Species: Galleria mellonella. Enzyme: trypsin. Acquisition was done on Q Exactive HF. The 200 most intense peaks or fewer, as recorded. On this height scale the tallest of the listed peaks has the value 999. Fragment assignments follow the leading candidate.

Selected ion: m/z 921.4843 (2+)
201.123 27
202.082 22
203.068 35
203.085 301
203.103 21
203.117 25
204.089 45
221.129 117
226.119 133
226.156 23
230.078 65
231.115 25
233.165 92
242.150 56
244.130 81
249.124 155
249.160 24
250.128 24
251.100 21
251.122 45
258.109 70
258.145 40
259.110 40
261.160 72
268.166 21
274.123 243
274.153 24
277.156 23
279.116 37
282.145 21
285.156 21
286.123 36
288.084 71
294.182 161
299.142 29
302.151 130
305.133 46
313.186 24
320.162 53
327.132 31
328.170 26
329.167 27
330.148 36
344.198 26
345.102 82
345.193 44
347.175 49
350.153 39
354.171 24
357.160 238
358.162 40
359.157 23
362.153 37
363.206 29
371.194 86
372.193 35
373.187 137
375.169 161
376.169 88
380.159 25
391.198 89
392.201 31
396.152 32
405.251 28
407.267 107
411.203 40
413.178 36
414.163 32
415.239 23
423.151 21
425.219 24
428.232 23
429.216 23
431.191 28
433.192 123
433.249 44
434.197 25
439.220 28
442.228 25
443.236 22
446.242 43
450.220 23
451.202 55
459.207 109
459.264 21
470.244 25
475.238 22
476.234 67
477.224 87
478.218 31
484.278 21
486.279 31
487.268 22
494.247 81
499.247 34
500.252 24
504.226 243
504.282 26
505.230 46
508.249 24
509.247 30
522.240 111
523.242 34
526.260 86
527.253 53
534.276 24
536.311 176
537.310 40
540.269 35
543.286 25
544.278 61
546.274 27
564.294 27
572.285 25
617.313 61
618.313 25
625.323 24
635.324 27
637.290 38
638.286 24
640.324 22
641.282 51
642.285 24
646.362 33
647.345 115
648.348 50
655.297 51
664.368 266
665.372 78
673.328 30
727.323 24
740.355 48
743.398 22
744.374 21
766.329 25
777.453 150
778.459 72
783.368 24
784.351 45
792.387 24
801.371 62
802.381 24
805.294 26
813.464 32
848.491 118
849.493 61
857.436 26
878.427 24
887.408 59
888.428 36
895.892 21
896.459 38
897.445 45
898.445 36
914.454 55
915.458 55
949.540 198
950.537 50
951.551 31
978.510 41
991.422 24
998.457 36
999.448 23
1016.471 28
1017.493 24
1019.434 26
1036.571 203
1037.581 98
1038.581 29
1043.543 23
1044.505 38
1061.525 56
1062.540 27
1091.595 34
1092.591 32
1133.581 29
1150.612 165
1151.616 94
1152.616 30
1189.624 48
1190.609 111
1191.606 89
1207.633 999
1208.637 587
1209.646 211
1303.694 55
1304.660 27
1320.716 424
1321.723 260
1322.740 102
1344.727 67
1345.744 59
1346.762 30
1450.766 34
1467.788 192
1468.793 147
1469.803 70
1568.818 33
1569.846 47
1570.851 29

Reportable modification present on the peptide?
None.

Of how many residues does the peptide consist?
A total of 17 residues.

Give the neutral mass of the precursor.
The m/z less the proton mass (1.00728), all multiplied by 2, is 1840.954 Da.

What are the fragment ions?
294.182 = y2+ +FK, 407.267 = y3+ +I, 536.311 = y4+ +E, 664.368 = y5+ +Q, 777.453 = y6+ +I, 848.491 = y7+ +A, 949.540 = y8+ +T, 1036.571 = y9+ +S, 1150.612 = y10+ +N, 1207.633 = y11+ +G, 1320.716 = y12+ +I, 1467.788 = y13+ +F, 203.085 = b2+ +MA, 274.123 = b3+ +A, 375.169 = b4+ +T, 522.240 = b5+ +F, 635.324 = b6+ +I, 277.156 = y2-NH3+, 646.362 = y5-H2O+, 647.345 = y5-NH3+, 1133.581 = y10-NH3+, 1189.624 = y11-H2O+, 1190.609 = y11-NH3+, 1303.694 = y12-NH3+, 1450.766 = y13-NH3+, 357.160 = b4-H2O+, 504.226 = b5-H2O+, 617.313 = b6-H2O+, 347.175 = a4+, 494.247 = a5+, 202.082 = internal NS, 221.129 = internal TF-CO, 226.119 = internal AAT-H2O, 231.115 = internal TF-H2O, 233.165 = internal FI-CO, 242.150 = internal IQ, 244.130 = internal AAT, 249.124 = internal TF, 258.109 = internal QE, 261.160 = internal FI, 285.156 = internal IGN, 302.151 = internal ATF-H2O, 313.186 = internal AIQ, 320.162 = internal ATF, 371.194 = internal IQE, 391.198 = internal AATF, 433.249 = internal ATFI, 442.228 = internal AIQE, 484.278 = internal IQEI, 204.089 = b2+ isotope, 250.128 = internal TF isotope, 358.162 = b4-H2O+ isotope, 376.169 = b4+ isotope, 392.201 = internal AATF isotope, 505.230 = b5-H2O+ isotope, 523.242 = b5+ isotope, 537.310 = y4+ isotope, 618.313 = b6-H2O+ isotope, 648.348 = y5-NH3+ isotope, 665.372 = y5+ isotope, 778.459 = y6+ isotope, 849.493 = y7+ isotope, 950.537 = y8+ isotope, 1037.581 = y9+ isotope, 1038.581 = y9+ 2nd isotope, 1151.616 = y10+ isotope, 1152.616 = y10+ 2nd isotope, 1191.606 = y11-NH3+ isotope, 1208.637 = y11+ isotope, 1209.646 = y11+ 2nd isotope, 1321.723 = y12+ isotope, 1468.793 = y13+ isotope, 1469.803 = y13+ 2nd isotope

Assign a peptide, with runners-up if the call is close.
MAATFIGNSTAIQEIFK
Reliability: high, 99%

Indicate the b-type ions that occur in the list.
b2, b3, b4, b5 and b6.

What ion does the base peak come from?
The ion at m/z 1207.633 is y11+, corresponding to the last 11 residues (GNSTAIQEIFK), charge 1+.